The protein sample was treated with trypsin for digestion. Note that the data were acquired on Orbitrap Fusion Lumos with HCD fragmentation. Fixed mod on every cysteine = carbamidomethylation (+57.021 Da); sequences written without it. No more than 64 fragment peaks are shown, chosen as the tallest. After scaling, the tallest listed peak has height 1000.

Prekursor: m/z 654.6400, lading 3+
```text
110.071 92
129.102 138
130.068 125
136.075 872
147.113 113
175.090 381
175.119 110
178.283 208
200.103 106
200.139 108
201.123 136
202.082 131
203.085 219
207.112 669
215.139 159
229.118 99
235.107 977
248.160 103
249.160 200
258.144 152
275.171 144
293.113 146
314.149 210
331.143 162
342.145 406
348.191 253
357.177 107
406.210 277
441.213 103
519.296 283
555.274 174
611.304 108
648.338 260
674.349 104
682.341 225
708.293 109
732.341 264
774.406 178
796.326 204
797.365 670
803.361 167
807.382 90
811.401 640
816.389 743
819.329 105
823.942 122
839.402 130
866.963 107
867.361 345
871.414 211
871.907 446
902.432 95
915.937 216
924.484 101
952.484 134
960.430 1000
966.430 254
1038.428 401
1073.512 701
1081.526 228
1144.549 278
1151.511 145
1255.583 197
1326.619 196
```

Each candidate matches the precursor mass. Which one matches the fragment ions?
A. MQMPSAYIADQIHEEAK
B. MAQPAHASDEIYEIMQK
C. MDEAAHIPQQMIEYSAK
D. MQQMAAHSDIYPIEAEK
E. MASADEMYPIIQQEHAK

Select B (MAQPAHASDEIYEIMQK).

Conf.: 0.99
Explained peaks: 147.11 y1; 275.17 y2; 406.21 y3; 519.30 y4; 648.34 y5; 811.40 y6; 924.48 y7; 1255.58 y10; 1326.62 y11; 732.34 y12++; 816.39 y14++; 915.94 y16++; 203.09 b2; 331.14 b3; 1038.43 b10; 1151.51 b11; 129.10 y1-H2O; 258.14 y2-NH3; 807.38 y14-H2O++; 871.41 y15-H2O++; 871.91 y15-NH3++; 175.09 a2; 110.07 immonium H; 136.08 immonium Y